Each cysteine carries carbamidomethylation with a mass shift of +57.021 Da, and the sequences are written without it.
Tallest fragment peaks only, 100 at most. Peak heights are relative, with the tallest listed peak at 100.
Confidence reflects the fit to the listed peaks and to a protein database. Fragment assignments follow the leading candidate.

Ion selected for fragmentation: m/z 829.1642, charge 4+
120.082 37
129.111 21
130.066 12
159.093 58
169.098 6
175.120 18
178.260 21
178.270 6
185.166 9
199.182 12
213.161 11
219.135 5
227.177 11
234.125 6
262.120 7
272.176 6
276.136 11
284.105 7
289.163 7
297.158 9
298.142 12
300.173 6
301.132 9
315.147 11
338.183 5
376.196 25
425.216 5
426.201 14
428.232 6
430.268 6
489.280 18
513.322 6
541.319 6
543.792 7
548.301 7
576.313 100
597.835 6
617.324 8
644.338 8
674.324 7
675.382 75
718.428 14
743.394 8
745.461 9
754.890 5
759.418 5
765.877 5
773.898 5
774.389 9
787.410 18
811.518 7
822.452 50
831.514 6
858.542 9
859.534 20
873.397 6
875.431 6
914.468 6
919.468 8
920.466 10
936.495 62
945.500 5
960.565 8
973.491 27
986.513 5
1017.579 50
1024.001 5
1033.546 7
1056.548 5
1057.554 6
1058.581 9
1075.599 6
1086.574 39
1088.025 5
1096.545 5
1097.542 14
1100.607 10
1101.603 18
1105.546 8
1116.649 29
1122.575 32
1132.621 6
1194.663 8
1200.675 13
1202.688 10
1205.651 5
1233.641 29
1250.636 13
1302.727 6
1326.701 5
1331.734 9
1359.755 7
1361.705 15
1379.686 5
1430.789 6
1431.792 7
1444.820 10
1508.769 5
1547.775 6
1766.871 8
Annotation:
175.120  y1+ +R
289.163  y2+ +N
376.196  y3+ +S
489.280  y4+ +L
576.313  y5+ +S
675.382  y6+ +V
822.452  y7+ +F
936.495  y8+ +N
1122.575  y9+ +W
1250.636  y10+ +Q
1379.686  y11+ +Q[Deamidated]
1547.775  y13+ +PA
774.389  y13++
674.324  b7+
787.410  b8+ +I
973.491  b9+ +W
1086.574  b10+ +L
543.792  b10++
1233.641  b11+ +F
617.324  b11++
1361.705  b12+ +Q
1508.769  b13+ +F
754.890  b13++
1766.871  b16+ +NGS
1096.545  b20++
919.468  y8-NH3+
1105.546  y9-NH3+
765.877  y13-NH3++
875.431  b16-NH3++
1024.001  b19-NH3++
1088.025  b20-NH3++
759.418  a8+
945.500  a9+
1058.581  a10+
1205.651  a11+
169.098  PA internal
234.125  FN-CO internal
262.120  FN internal
272.176  IW-CO internal
276.136  FQ internal
298.142  PAQ[Deamidated] internal
300.173  IW internal
301.132  WN internal
315.147  QW internal
426.201  PAQ[Deamidated]Q internal
120.082  Imm-F
159.093  Imm-W
Proposed peptide: GTSTGNRIWLFQFNGSPAQ[Deamidated]QWNFVSLSNR
Assignment confidence: weak, 45%
Alternatives: GTSTGNRIWLFQFNGSPAQQWNFVSLSNR via the M+1 peak (weak, 40%); GTSTGNRIWLFQFN[Deamidated]GSPAQQWNFVSLSNR (very weak, 10%)
Neutral mass: 3312.628 Da

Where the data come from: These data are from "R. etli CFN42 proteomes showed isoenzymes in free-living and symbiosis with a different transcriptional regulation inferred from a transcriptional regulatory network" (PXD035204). Organism(s): Rhizobium etli CFN 42. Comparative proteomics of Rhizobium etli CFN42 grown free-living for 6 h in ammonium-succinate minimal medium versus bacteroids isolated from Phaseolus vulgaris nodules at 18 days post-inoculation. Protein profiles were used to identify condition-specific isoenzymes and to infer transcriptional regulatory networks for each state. Sample details: strain: CFN42; material: bacteroids from root nodules; setting: symbiosis with Phaseolus vulgaris; time: 18 days post-inoculation. The proteins were cleaved with trypsin. Precursors were fragmented using HCD; instrument: LTQ.